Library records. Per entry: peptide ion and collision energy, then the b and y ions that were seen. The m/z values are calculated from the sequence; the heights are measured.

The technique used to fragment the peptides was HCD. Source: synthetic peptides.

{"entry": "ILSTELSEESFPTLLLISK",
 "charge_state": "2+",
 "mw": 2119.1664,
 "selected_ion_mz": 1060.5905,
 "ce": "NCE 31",
 "mzs": [147.113, 227.175, 234.145, 314.207, 347.229, 415.255, 460.313, 544.298, 573.397, 686.481, 744.414, 787.529, 884.582, 1002.499, 1031.650, 1118.682, 1236.599, 1247.725, 1376.767, 1434.700, 1463.799, 1576.883, 1705.926, 1806.974, 1894.005],
 "intensities": [10, 65, 67, 21, 43, 4, 64, 53, 36, 12, 3, 6, 100, 4, 30, 46, 2, 36, 26, 1, 61, 21, 6, 2, 3],
 "label": ["y1", "b2", "y2", "b3", "y3", "b4", "y4", "b5", "y5", "y6", "b7", "y7", "y8", "b9", "y9", "y10", "b11", "y11", "y12", "b13", "y13", "y14", "y15", "y16", "y17"]}

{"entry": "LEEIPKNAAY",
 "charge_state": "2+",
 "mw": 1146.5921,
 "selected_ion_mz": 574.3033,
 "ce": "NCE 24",
 "mzs": [182.081, 243.134, 253.118, 332.177, 372.177, 448.248, 485.261, 566.293, 582.313, 663.346, 776.430, 824.451, 895.488, 905.473, 966.525, 1034.515],
 "intensities": [81, 50, 12, 1, 57, 8, 30, 16, 2, 100, 13, 1, 12, 34, 38, 7],
 "label": ["y1", "b2", "y2", "y6++", "b3", "b8++", "b4", "y5", "b5", "y6", "y7", "b7", "b8", "y8", "b9", "y9"]}

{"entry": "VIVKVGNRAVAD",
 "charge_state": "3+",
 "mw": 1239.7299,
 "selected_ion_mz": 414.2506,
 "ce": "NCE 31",
 "mzs": [134.045, 205.082, 213.160, 312.228, 433.782, 440.323, 465.262, 469.301, 514.796, 518.835, 531.289, 554.353, 571.338, 645.331, 702.353, 801.421, 929.516, 937.594, 1028.585],
 "intensities": [45, 22, 50, 3, 4, 7, 74, 14, 42, 7, 3, 3, 17, 4, 60, 100, 20, 2, 2],
 "label": ["y1", "y2", "b2", "b3", "b8++", "b4", "y9++", "b9++", "y10++", "b10++", "y5", "b11++", "y11++", "y6", "y7", "y8", "y9", "b9", "y10"]}

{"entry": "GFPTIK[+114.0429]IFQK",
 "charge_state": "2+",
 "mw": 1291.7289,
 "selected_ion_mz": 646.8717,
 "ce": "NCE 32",
 "mzs": [147.113, 205.097, 275.171, 302.150, 403.198, 422.240, 445.777, 496.300, 535.324, 544.827, 618.361, 777.462, 890.546, 991.594, 1088.646],
 "intensities": [8, 5, 4, 1, 2, 10, 2, 2, 10, 100, 1, 23, 21, 22, 25],
 "label": ["y1", "b2", "y2", "b3", "b4", "y3", "y6++", "y7++", "y4", "y8++", "y9++", "y5", "y6", "y7", "y8"]}

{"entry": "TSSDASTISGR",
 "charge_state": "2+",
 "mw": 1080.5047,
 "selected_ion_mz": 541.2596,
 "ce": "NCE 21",
 "mzs": [175.119, 189.087, 232.140, 276.119, 319.172, 391.146, 432.257, 447.220, 462.183, 490.736, 533.304, 549.215, 620.336, 650.263, 691.373, 763.347, 806.400, 850.379, 893.432, 980.464],
 "intensities": [1, 92, 15, 6, 43, 23, 27, 29, 29, 16, 42, 10, 85, 5, 33, 6, 28, 2, 100, 6],
 "label": ["y1", "b2", "y2", "b3", "y3", "b4", "y4", "y9++", "b5", "y10++", "y5", "b6", "y6", "b7", "y7", "b8", "y8", "b9", "y9", "y10"]}

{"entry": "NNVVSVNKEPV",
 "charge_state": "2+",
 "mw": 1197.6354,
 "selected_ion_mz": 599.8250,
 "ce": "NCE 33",
 "mzs": [118.086, 215.139, 229.093, 328.162, 344.182, 427.230, 472.277, 514.262, 586.320, 613.330, 685.388, 772.420, 871.488, 970.557, 984.511],
 "intensities": [2, 88, 100, 73, 2, 7, 5, 2, 5, 1, 3, 10, 11, 3, 16],
 "label": ["y1", "y2", "b2", "b3", "y3", "b4", "y4", "b5", "y5", "b6", "y6", "y7", "y8", "y9", "b9"]}

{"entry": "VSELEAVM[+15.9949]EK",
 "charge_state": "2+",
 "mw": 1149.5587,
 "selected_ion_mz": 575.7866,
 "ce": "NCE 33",
 "mzs": [147.113, 187.108, 276.155, 316.150, 418.215, 423.191, 429.234, 522.259, 526.252, 558.277, 593.296, 629.314, 722.339, 835.423, 964.466, 1051.498],
 "intensities": [17, 52, 13, 44, 7, 61, 11, 42, 3, 4, 86, 4, 100, 69, 43, 55],
 "label": ["y1", "b2", "y2", "b3", "y7++", "y3", "b4", "y4", "y9++", "b5", "y5", "b6", "y6", "y7", "y8", "y9"]}

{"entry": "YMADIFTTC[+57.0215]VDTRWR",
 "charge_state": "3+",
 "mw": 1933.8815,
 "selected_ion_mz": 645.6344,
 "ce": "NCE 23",
 "mzs": [295.111, 366.148, 481.175, 547.264, 594.259, 597.788, 618.347, 671.322, 727.864, 785.378, 820.896, 886.416],
 "intensities": [17, 4, 3, 1, 2, 5, 1, 23, 10, 18, 100, 13],
 "label": ["b2", "b3", "b4", "y8++", "b5", "y9++", "y4", "y10++", "y11++", "y12++", "y13++", "y14++"]}

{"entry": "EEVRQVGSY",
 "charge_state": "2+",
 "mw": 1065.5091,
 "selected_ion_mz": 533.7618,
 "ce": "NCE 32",
 "mzs": [182.081, 259.092, 269.113, 321.664, 326.135, 425.203, 514.262, 642.321, 709.363, 741.389, 798.410, 808.431, 885.442, 937.474],
 "intensities": [100, 12, 44, 1, 7, 2, 8, 15, 16, 27, 35, 26, 27, 3],
 "label": ["y1", "b2", "y2", "b5++", "y3", "y4", "b4", "b5", "y6", "b6", "b7", "y7", "b8", "y8"]}

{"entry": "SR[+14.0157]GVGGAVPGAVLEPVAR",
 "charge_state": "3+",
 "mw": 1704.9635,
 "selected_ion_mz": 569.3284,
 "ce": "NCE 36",
 "mzs": [158.092, 175.119, 221.642, 246.156, 258.156, 300.167, 345.224, 349.701, 398.227, 426.738, 442.277, 462.257, 504.795, 528.289, 571.320, 599.326, 681.380, 684.404, 698.394, 783.472, 852.469, 854.509, 911.531, 923.506, 1008.584, 1022.574],
 "intensities": [2, 13, 4, 4, 2, 2, 2, 2, 1, 5, 94, 5, 17, 8, 83, 81, 1, 97, 100, 36, 8, 20, 49, 19, 43, 6],
 "label": ["b3++", "y1", "y4++", "y2", "b2", "b7++", "y3", "b8++", "b9++", "b10++", "y4", "b11++", "y10++", "b6", "y5", "b7", "b15++", "y6", "b8", "y7", "b10", "y8", "y9", "b11", "y10", "b12"]}